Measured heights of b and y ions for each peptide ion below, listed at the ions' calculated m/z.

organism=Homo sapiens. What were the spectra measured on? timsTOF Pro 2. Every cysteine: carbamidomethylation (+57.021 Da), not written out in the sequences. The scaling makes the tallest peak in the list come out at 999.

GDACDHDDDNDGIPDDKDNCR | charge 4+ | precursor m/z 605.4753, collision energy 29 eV
244.093,235 b3
404.174,480 y6++
461.688,72 y7++
510.214,999 y8++
564.219,271 y4
566.756,362 y9++
595.267,193 y10++
615.684,509 b11++
644.194,173 b12++
652.780,137 y11++
692.314,209 y5
807.341,186 y6
886.263,193 b8
922.368,297 y7
1001.290,225 b9
1019.421,278 y8
1115.333,121 b10
1400.466,183 b13

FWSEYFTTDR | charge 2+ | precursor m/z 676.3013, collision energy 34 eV
334.155,787 b2
391.194,565 y3
421.187,400 b3
492.241,999 y4
639.310,311 y5
713.293,151 b5
802.373,349 y6
860.361,203 b6
931.416,320 y7
961.409,170 b7
1018.448,400 y8

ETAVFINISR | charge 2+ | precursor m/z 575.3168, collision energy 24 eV
231.098,65 b2
302.135,532 b3
375.235,291 y3
401.203,400 b4
489.278,845 y4
548.271,266 b5
602.362,388 y5
661.356,219 b6
749.430,999 y6
848.499,527 y7
888.483,85 b8
919.536,428 y8
975.515,169 b9
1020.584,259 y9

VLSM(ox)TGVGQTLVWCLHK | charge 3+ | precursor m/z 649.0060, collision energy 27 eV
397.256,635 y3
447.227,564 b4
548.275,435 b5
557.286,222 y4
704.365,564 b7
743.366,271 y5
749.895,559 y13++
842.434,999 y6
866.929,777 y15++
899.953,475 b16++
923.471,626 y16++
955.518,440 y7
1056.566,253 y8
1241.646,195 y10

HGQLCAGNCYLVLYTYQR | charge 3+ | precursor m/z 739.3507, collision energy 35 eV
323.146,527 b3
419.685,928 b8++
436.230,440 b4
499.700,565 b9++
567.289,999 y4
581.232,434 b10++
596.261,261 b5
637.774,554 b11++
667.298,293 b6
724.320,299 b7
730.352,348 y5
838.362,326 b8
843.436,440 y6
942.504,369 y7
998.393,315 b9
1055.588,337 y8
1161.456,54 b10
1373.609,445 b12

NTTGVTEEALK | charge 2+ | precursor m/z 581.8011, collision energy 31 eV
260.197,553 y2
331.234,651 y3
589.319,538 y5
690.367,999 y6
789.435,787 y7
846.457,522 y8
947.504,477 y9

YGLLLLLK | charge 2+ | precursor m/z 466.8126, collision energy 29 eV
221.092,317 b2
260.197,450 y2
334.176,495 b3
373.281,236 y3
447.260,401 b4
486.365,152 y4
560.344,227 b5
599.449,999 y5
712.533,330 y6
769.555,589 y7

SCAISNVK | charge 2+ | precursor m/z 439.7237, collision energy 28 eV
246.181,21 y2
248.070,106 b2
319.107,136 b3
360.224,232 y3
447.256,251 y4
560.340,336 y5
631.377,999 y6
791.408,136 y7

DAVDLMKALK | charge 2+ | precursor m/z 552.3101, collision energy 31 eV
459.329,324 y4
590.369,289 y5
703.453,999 y6
818.480,802 y7
844.423,633 b8
917.549,591 y8
957.507,281 b9
988.586,703 y9

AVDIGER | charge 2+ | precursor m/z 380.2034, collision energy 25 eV
286.140,196 b3
304.162,249 y2
361.183,445 y3
456.245,232 b5
474.267,362 y4
589.294,999 y5
688.362,161 y6